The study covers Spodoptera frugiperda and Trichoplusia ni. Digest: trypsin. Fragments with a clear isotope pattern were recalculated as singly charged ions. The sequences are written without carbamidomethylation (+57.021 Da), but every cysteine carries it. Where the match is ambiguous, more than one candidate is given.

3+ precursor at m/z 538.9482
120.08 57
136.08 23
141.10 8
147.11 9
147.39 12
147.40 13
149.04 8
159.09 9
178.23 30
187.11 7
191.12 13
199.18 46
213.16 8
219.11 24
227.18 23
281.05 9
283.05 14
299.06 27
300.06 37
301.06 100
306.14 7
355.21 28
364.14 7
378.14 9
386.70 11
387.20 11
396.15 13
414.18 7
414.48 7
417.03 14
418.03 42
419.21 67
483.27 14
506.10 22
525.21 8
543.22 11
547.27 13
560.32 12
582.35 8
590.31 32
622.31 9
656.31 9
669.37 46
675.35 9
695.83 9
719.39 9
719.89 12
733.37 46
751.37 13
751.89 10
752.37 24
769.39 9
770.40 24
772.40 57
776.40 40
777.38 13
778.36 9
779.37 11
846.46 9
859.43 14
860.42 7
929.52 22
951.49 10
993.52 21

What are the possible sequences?
LLEEHFISVQPM(+15.99)R (confidence 0.99)

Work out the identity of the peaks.
120.08 F immonium, 199.18 a2, 227.18 b2, 355.21 y3-CH4SO, 414.18 internal EHF, 419.21 y3, 483.27 y4-CH4SO, 543.22 internal EEHF, 547.27 y4, 590.31 b10-NH3++, 622.31 b5, 669.37 y6-CH4SO, 733.37 y6, 751.37 y12++, 769.39 b6, 846.46 y7, 929.52 y8-CH4SO, 951.49 b8-H2O, 993.52 y8

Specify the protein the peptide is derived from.
DNA-directed RNA polymerase III subunit RPC3 (LOC113500070, A0A7E5W8K4, Trichoplusia ni), residues 372 to 384.

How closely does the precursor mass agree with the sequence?
The mass error is -0.5 ppm, as the calculated m/z is 538.9485.

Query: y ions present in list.
y3, y4, y6, y7, y8 and y12.

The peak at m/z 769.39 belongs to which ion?
m/z 769.39 is identified as b6, representing the first 6 residues (LLEEHF), charge 1+.